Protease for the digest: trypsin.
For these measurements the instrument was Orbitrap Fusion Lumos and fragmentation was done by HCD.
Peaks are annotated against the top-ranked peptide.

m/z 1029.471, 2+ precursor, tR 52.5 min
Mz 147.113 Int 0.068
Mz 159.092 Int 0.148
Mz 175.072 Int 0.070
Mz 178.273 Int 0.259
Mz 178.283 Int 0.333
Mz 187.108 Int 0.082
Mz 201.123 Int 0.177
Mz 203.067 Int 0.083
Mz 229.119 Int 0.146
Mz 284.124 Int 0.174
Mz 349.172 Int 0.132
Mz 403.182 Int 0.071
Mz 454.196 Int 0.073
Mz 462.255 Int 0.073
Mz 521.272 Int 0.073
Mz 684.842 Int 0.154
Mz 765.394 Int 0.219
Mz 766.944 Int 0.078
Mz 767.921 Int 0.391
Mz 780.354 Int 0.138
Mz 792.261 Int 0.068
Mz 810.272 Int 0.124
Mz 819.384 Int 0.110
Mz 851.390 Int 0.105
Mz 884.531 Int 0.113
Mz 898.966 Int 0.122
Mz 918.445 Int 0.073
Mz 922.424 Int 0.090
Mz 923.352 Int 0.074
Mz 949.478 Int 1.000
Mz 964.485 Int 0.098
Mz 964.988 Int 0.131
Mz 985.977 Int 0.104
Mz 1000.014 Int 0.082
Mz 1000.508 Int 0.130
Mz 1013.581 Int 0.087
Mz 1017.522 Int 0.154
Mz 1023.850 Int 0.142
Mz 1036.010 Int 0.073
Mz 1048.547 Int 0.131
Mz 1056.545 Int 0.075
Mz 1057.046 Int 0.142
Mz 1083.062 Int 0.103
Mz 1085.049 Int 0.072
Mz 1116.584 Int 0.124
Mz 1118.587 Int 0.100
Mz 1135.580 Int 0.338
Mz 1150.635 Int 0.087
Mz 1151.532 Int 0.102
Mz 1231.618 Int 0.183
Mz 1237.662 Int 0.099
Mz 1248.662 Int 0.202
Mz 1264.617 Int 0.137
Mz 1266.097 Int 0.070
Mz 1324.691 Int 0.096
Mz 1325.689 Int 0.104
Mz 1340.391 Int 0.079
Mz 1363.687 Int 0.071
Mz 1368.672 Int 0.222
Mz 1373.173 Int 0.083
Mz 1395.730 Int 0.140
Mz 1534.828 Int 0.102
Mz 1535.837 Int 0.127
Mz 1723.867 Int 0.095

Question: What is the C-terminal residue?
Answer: That is lysine (K).

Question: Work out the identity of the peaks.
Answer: 147.113 -> y1 | 521.272 -> y4 | 765.394 -> y6 | 949.478 -> y8 | 1048.547 -> y9 | 1135.580 -> y10 | 1248.662 -> y11 | 1395.730 -> y12 | 203.067 -> b2 | 810.272 -> b7 | 923.352 -> b8 | 792.261 -> b7-H2O | 175.072 -> a2 | 159.092 -> imm. W

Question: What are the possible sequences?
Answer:
1) DSC(cam)GDQFLSVPSPFTWSK | 99%